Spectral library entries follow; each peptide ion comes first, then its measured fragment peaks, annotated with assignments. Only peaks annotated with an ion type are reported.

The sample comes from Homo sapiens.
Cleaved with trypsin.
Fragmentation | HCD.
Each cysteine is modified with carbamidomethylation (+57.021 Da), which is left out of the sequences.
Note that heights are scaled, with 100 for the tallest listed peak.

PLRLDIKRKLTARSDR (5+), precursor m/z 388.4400
175.119	30	y(1)
183.149	14	a(2)
298.182	21	b(5)(2+)
353.186	12	y(6)(2+)
368.221	11	y(9)(3+)
377.178	9	y(3)
384.837	7	prec-H2O(5+)
385.035	44	prec-NH3(5+)
385.235	39	prec-NH3(5+) 13C
385.436	15	prec-NH3(5+) 13C2
385.637	12	prec-NH3(5+) 13C3
409.729	9	y(7)(2+)
410.917	61	y(10)(3+)
448.612	100	y(11)(3+)
473.774	17	y(8)(2+)
486.954	15	y(12)(3+)
524.651	15	y(13)(3+)
595.356	70	b(5)
How sure: near certain, 99%

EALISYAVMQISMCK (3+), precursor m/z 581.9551
101.072	24	imm. Q
102.055	18	a(1)
104.053	68	imm. M
129.103	38	y(1)-H2O
130.087	21	y(1)-NH3
133.043	21	imm. C(cam)
136.076	66	imm. Y
147.113	40	y(1)
173.092	18	a(2)
183.076	14	b(2)-H2O
201.087	39	b(2)
201.124	24	int(IS)
214.155	13	int(QI-CO)
223.108	33	int(SY-CO)
235.108	16	int(YA)
242.150	20	int(QI)
251.103	33	int(SY)
260.107	33	int(MQ)
296.161	14	b(3)-H2O
307.144	80	y(2)
314.172	27	b(3)
322.140	33	int(SYA)
409.245	23	b(4)-H2O
438.184	32	y(3)
525.216	100	y(4)
638.300	70	y(5)
730.380	17	b(7)-H2O
749.333	38	y(6)-NH3
766.357	45	y(6)
897.398	52	y(7)
996.469	16	y(8)
1067.505	13	y(9)
How sure: near certain, 99%

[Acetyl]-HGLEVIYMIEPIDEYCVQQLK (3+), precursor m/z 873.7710
102.055	13	imm. E
104.053	39	imm. M
110.071	8	imm. H
136.076	51	imm. Y
147.113	11	y(1)
183.150	37	int(PI-CO)
211.144	21	int(PI)
229.119	5	int(EV)
242.153	5	int(QL)
243.134	15	int(LE)
245.077	7	int(DE)
326.173	25	int(PID)
346.195	6	b(6)(2+)
371.230	5	y(3)-NH3
374.177	9	int(MIE)
388.259	12	y(3)
427.728	15	b(7)(2+)
455.218	17	int(EPID)
479.230	15	b(4)
499.291	8	y(4)-NH3
516.319	17	y(4)
550.304	10	a(5)
578.291	39	b(5)
615.388	12	y(5)
691.378	79	b(6)
696.846	40	y(11)(2+)
775.417	25	y(6)
854.444	100	b(7)
938.477	33	y(7)
985.485	95	b(8)
1067.520	18	y(8)
1098.571	38	b(9)
1164.537	5	y(9)-H2O
1182.552	61	y(9)
1183.584	21	y(19)-NH3(2+)
1227.609	59	b(10)
1392.684	87	y(11)
How sure: near certain, 99%